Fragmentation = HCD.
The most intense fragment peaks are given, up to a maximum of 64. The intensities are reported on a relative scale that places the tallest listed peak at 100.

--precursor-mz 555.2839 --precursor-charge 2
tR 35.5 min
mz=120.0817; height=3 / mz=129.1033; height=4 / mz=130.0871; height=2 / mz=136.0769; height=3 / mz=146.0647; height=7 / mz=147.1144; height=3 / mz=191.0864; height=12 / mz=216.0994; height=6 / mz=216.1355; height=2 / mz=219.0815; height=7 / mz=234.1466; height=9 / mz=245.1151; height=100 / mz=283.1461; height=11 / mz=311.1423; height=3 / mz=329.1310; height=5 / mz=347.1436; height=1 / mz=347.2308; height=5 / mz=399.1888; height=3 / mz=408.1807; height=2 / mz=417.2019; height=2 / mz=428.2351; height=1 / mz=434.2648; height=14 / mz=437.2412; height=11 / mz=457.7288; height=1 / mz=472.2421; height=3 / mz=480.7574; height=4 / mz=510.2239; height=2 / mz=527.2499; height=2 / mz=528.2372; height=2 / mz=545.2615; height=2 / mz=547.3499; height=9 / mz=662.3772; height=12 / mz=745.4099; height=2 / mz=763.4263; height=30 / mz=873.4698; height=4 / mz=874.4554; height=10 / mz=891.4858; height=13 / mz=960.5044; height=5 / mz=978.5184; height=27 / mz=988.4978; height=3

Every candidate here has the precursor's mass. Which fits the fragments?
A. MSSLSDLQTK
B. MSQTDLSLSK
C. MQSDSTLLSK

Result: B, MSQTDLSLSK.

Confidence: very strong
Fragment assignments: y1 = 147.1144, y2 = 234.1466, y3 = 347.2308, y4 = 434.2648, y5 = 547.3499, y6 = 662.3772, y7 = 763.4263, y8 = 891.4858, y9 = 978.5184, b2 = 219.0815, b3 = 347.1436, y1-H2O = 129.1033, y1-NH3 = 130.0871, y2-H2O = 216.1355, y7-H2O = 745.4099, y8-H2O = 873.4698, y8-NH3 = 874.4554, y8-H2O(2+) = 437.2412, y9-H2O = 960.5044, y9-H2O(2+) = 480.7574, b3-H2O = 329.1310, a2 = 191.0864, int(SQ) = 216.0994, int(TDLS) = 417.2019